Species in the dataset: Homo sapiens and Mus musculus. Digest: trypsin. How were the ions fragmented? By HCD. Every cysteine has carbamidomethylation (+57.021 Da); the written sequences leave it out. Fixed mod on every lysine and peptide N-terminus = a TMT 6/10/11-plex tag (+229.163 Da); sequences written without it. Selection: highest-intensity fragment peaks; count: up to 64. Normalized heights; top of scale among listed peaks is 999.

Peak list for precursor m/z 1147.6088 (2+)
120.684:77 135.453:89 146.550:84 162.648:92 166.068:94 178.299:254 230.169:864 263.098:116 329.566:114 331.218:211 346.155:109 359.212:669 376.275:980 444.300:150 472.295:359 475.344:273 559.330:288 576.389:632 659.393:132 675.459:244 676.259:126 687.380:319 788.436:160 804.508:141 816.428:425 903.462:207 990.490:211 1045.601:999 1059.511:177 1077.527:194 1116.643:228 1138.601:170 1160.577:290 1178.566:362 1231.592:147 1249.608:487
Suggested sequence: ELSQESSSTAPGSEVTVK (99%)
Mods: only the fixed ones | Molecular formula: C91[13C]8H166N22[15N]2O37 | Monoisotopic mass: 2293.2055 Da | Matched intensity: 89% | Source protein: Nuclear receptor coactivator 2 (Ncoa2, Q61026) | Protein's organism: Mus musculus
Peak annotations: 230.17 is intact tag | 331.22 is a1 | 359.21 is b1 | 376.28 is y1 | 444.30 is a2 | 472.30 is b2 | 475.34 is y2 | 559.33 is b3 | 576.39 is y3 | 659.39 is a4 | 675.46 is y4 | 687.38 is b4 | 788.44 is a5 | 804.51 is y5 | 816.43 is b5 | 903.46 is b6 | 990.49 is b7 | 1045.60 is y8 | 1059.51 is b8-H2O | 1077.53 is b8 | 1116.64 is y9 | 1138.60 is precursor-H2O++ | 1160.58 is b9-H2O | 1178.57 is b9 | 1231.59 is b10-H2O | 1249.61 is b10